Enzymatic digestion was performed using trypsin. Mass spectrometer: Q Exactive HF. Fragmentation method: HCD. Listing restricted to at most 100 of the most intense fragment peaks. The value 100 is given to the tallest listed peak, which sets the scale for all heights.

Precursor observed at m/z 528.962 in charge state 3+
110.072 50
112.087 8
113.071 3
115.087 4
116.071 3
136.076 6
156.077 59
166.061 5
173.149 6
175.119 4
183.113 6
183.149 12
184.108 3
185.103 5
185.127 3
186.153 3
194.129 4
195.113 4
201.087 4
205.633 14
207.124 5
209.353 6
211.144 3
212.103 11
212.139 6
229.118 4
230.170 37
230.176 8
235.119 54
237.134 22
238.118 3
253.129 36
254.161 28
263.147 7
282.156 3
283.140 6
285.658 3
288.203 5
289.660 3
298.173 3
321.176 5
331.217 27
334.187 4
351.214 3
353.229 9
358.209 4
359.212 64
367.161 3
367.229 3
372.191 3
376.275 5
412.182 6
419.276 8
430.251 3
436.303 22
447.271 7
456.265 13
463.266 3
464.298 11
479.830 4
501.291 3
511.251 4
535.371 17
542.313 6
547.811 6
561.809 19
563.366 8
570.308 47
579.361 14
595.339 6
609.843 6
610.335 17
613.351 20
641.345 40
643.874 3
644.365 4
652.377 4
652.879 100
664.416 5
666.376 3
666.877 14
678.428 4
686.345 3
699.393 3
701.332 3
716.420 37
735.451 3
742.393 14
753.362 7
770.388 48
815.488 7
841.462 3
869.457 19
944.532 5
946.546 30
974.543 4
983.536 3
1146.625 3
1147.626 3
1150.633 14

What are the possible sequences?
[+229.1629]-EPNAEVPRPIPH 0.99

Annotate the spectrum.
b1 (359.21), y1 (156.08), y2-H2O (235.12), immonium H (110.07), b5 (770.39), b3 (570.31), b4 (641.35), tag ion (230.17), y6 (716.42), y2 (253.13), int PR (254.16), a1 (331.22), a4 (613.35), b8++ (561.81), b6 (869.46), b9++ (610.34), a5 (742.39), b10++ (666.88), b2 (456.27), int PI-CO (183.15), int PN (212.10), int PRPI (464.30), int VPR (353.23), immonium R-NH3 (112.09), y7 (815.49), b5-NH3 (753.36), int PNA (283.14), int PNAE (412.18), a3 (542.31), y8 (944.53), int PNAEV (511.25), int EV (229.12), int AE (201.09), y6-NH3 (699.39), int PRP (351.21), y4 (463.27), a6 (841.46), int PI (211.14), int PN-CO (184.11)

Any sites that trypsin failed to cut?
None were missed.

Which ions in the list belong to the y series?
y1, y2, y4, y6, y7 and y8.